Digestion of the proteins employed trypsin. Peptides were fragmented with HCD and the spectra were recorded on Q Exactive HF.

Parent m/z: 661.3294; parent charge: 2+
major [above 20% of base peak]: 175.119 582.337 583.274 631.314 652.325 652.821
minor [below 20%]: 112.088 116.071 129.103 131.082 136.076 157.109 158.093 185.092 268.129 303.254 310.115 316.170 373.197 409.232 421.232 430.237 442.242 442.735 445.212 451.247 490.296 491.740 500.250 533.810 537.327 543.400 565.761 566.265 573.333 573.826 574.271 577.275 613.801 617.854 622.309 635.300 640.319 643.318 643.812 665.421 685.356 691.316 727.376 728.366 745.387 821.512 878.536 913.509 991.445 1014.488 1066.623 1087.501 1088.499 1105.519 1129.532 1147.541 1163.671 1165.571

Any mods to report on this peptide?
The answer is no.

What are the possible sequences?
YAADRNHYRR [confident]

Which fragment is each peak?
112.088: imm(R-NH3), 136.076: imm(Y), 157.109: y(1)-H2O, 158.093: y(1)-NH3, 175.119: y(1), 373.197: y(5) 2+, 442.735: y(6)-NH3 2+, 451.247: y(6) 2+, 500.250: y(7)-NH3 2+, 565.761: b(9)-NH3 2+, 566.265: b(9)-NH3 2+ 13C, 574.271: b(9) 2+, 577.275: b(5), 652.325: p-H2O 2+, 652.821: p-NH3 2+, 691.316: b(6), 728.366: y(5)-NH3, 745.387: y(5), 991.445: b(8), 1129.532: b(9)-H2O, 1147.541: b(9)